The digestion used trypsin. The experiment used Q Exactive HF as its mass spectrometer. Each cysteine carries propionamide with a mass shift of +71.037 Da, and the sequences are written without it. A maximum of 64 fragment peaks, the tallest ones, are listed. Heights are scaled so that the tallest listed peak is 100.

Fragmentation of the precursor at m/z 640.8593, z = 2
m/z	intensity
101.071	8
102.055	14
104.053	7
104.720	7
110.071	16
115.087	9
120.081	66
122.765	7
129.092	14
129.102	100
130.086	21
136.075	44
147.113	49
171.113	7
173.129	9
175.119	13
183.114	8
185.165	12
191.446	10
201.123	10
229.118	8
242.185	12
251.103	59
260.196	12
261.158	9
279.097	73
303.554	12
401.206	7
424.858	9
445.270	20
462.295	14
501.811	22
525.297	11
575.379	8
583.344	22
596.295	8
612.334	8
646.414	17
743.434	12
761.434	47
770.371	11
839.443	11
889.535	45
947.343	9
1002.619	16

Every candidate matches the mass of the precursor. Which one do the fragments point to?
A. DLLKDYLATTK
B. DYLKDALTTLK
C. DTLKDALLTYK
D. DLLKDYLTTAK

B, i.e. DYLKDALTTLK.

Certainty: 0.99
Peak assignments: {"129.102": "y1-H2O", "130.086": "y1-NH3", "136.075": "imm. Y", "147.113": "y1", "242.185": "y2-H2O", "251.103": "a2", "260.196": "y2", "279.097": "b2", "401.206": "b7-H2O²⁺", "445.270": "y8²⁺", "462.295": "y4", "501.811": "y9²⁺", "575.379": "y5", "583.344": "y10²⁺", "646.414": "y6", "743.434": "y7-H2O", "761.434": "y7", "889.535": "y8", "1002.619": "y9"}